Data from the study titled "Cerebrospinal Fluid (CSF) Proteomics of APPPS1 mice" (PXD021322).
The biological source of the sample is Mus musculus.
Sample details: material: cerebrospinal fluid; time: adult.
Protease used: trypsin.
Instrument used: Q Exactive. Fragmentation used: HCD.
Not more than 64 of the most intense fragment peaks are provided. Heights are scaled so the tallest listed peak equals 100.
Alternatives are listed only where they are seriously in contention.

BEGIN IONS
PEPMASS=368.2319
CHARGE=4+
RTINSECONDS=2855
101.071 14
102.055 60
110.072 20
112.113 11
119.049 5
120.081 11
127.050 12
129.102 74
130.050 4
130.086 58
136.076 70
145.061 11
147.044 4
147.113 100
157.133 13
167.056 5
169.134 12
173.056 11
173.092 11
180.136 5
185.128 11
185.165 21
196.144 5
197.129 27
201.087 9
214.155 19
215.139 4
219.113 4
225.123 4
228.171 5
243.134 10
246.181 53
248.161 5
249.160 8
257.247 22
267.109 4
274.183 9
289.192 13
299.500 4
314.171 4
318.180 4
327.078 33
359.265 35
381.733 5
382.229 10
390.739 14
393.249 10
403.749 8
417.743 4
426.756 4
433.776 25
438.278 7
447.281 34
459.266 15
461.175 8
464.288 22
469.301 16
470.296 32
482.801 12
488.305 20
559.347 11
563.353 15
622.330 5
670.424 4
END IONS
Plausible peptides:
1) QIKKQTALAELVK (probable)
Elemental formula: C66H120N18O19
Explained intensity: 50%
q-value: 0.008
Protein match: Albumin (Alb, P07724)
Location: 546-558
Measured neutral mass: 1468.898 Da
Order taken from the database: Q1-L8
Labelled peaks: a(1) at 101.07, immonium E at 102.06, y(1)-H2O at 129.10, y(1)-NH3 at 130.09, y(1) at 147.11, y(3)++ at 180.14, a(2) at 214.16, b(2)-NH3 at 225.12, y(2)-H2O at 228.17, y(2) at 246.18, internal-LAE at 314.17, y(3) at 359.27, b(7)-H2O++ at 390.74, b(8)-H2O++ at 447.28, y(4)-H2O at 470.30, b(9)-H2O++ at 482.80, y(4) at 488.31, y(5) at 559.35